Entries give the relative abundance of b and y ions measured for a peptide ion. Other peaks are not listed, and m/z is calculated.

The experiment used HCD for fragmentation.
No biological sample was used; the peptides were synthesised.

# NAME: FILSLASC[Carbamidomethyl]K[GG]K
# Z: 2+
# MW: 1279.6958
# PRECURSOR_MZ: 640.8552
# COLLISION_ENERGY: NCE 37
           No.    Product m/z      abundance            Ion
             1        147.113              7             y1
             2        261.160            100             b2
             3        374.244              8             b3
             4        389.251             53             y2
             5        461.276              4             b4
             6        549.281             33             y3
             7        636.313             60             y4
             8        707.350             66             y5
             9        820.435             19             y6
            10        907.467             51             y7
            11       1020.551             40             y8
END

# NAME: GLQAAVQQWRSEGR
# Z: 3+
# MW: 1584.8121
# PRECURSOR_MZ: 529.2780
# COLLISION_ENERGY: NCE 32
           No.    Product m/z      abundance            Ion
             1        171.113             11             b2
             2        175.119              3             y1
             3        232.140             10             y2
             4        299.171             10             b3
             5        370.208              4             b4
             6        395.701              4           y6^2
             7        441.246              1             b5
             8        448.215              3             y4
             9        459.731              6           y7^2
            10        523.760             24           y8^2
            11        573.294             27           y9^2
            12        608.813             56          y10^2
            13        644.331            100          y11^2
            14        708.361             53          y12^2
END

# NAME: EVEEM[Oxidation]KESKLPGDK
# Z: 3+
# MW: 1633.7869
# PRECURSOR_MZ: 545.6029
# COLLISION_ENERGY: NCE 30
           No.    Product m/z      abundance            Ion
             1        147.113             27             y1
             2        229.118             20             b2
             3        372.716             29           y7^2
             4        416.214             89             y4
             5        529.298             25             y5
             6        574.803             24          y10^2
             7        639.324             20          y11^2
             8        703.845            100          y12^2
             9        744.848             14          b13^2
            10        753.379             10          y13^2
END

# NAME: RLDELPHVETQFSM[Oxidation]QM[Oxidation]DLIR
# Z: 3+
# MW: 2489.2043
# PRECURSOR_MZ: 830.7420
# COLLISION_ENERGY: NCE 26
           No.    Product m/z      abundance            Ion
             1        175.119             27             y1
             2        401.287              9             y3
             3        431.233            100           b7^2
             4        480.767             55           b8^2
             5        545.288             82           b9^2
             6        595.812             36          b10^2
             7        627.346             45             b5
             8        659.841             55          b11^2
             9        733.375             55          b12^2
            10        765.850             18          y12^2
            11        776.891             18          b13^2
            12        791.408             18             y6
            13        861.458             18             b7
            14        932.440             27          y15^2
            15       1025.475             55             y8
            16       1045.469             18          b17^2
            17       1158.554             18          b19^2
            18       1172.544             36             y9
            19       1401.650             18            y11
END

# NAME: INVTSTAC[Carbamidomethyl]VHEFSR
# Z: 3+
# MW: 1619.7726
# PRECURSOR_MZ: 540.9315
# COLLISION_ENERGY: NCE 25
           No.    Product m/z      abundance            Ion
             1        175.119              1             y1
             2        228.134             43             b2
             3        327.203              9             b3
             4        409.219              1             y3
             5        428.250              1             b4
             6        467.714              4           y7^2
             7        503.232              7           y8^2
             8        538.262              4             y4
             9        553.756             15           y9^2
            10        597.272             57          y10^2
            11        647.796            100          y11^2
            12        675.321              9             y5
            13        697.330             85          y12^2
            14        754.352             36          y13^2
            15        774.389              6             y6
            16        934.420              4             y7
            17       1005.457              4             y8
            18       1106.505              1             y9
            19       1193.537              2            y10
END

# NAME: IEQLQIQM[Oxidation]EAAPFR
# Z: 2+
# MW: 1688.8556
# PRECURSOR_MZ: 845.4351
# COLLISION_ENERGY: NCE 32
           No.    Product m/z      abundance            Ion
             1        175.119             34             y1
             2        243.134             43             b2
             3        371.193             94             b3
             4        419.240            100             y3
             5        490.277             37             y4
             6        561.314             26             y5
             7        612.335             18             b5
             8        690.357             16             y6
             9        837.392             28             y7
            10        965.451             44             y8
            11       1078.535             52             y9
            12       1206.594             34            y10
            13       1319.678             25            y11
END